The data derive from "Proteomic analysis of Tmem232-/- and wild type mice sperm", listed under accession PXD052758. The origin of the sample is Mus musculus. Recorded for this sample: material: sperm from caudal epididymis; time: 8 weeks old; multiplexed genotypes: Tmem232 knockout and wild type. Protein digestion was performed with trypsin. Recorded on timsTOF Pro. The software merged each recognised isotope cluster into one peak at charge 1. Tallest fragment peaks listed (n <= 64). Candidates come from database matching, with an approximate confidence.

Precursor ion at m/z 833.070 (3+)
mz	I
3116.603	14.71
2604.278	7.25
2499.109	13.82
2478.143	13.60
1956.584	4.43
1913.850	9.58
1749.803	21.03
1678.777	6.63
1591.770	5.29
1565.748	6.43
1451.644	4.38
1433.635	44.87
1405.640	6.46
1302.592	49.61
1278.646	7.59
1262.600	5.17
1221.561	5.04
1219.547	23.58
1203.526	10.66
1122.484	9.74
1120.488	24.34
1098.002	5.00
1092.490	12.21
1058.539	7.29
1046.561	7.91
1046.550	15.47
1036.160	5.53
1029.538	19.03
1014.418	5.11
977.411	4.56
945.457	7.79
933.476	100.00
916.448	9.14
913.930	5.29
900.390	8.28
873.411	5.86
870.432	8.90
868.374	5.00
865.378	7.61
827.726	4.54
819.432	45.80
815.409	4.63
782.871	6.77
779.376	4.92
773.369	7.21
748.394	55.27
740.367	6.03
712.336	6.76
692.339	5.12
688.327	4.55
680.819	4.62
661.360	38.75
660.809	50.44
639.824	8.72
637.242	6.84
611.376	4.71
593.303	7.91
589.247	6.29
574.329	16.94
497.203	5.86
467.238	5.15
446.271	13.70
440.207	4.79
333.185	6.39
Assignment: VDLQHFC[Carbamidomethyl]GYVTMLNASSQLASR
Estimated probability: 99%
Modifications: carbamidomethylation on C7
Chemical formula: C107H169N31O34S2
Calculated monoisotopic mass: 2496.1890 Da
Cleavages seen: 14 of 21
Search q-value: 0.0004
Observed mass: 2496.188 Da
Order not fixed by the main ion series: V1-H5, G8-Y9, A20-R22
Fragment assignments: 333.185 is y3+, 446.271 is y4+, 574.329 is y5+, 661.360 is y6+, 748.394 is y7+, 819.432 is y8+, 933.476 is y9+, 467.238 is y9++, 1046.561 is y10+, 1278.646 is y12+, 639.824 is y12++, 593.303 is b5+, 740.367 is b6+, 900.390 is b7+, 1120.488 is b9+, 1219.547 is b10+, 660.809 is b11++, 1451.644 is b12+, 782.871 is b13++, 1678.777 is b14+, 1749.803 is b15+, 916.448 is y9-NH3+, 1029.538 is y10-NH3+, 1302.592 is b11-H2O+, 1433.635 is b12-H2O+, 1092.490 is a9+